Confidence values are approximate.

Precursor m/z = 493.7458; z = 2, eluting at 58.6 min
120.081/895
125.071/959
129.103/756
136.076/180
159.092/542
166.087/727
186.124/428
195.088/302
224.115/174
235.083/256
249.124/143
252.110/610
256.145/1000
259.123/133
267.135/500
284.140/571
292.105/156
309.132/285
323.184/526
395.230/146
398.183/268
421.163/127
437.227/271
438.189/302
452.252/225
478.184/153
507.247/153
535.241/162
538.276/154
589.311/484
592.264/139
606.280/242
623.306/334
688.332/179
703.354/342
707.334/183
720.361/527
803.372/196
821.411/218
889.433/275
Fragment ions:
y1 166.087
y2 267.135
y3 395.230
y4 452.252
y5 589.311
y6 703.354
y7 889.433
b2 284.140
b3 398.183
b4 535.241
b5 592.264
b6 720.361
b7 821.411
y2-H2O 249.124
a2 256.145
a4 507.247
internal GK 186.124
internal HG 195.088
internal NH-CO 224.115
internal NH 252.110
internal NHG 309.132
internal HGK 323.184
internal NHGK 437.227
internal WNH 438.189
imm. F 120.081
imm. W 159.092
What it could be:
- PWNHGKTF - very strong, 99%
Theoretical neutral mass: 985.4770 Da; Mass error: +0.0 ppm; Bond coverage: 7 of 7; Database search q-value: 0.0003; Protein: Immunoglobulin heavy constant alpha 1 (IGHA1, P01876); Location: 195-202; Measured neutral mass: 985.477 Da; Order not shown by the fragments: none

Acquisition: organism=Homo sapiens. Recorded for this sample: material: lung tumor tissue; clinical group: non-small cell lung carcinoma; extract: MHC class I immunoprecipitation (W6/32), eluted peptides. Measurement was carried out with no protease digestion. MS used: orbitrap.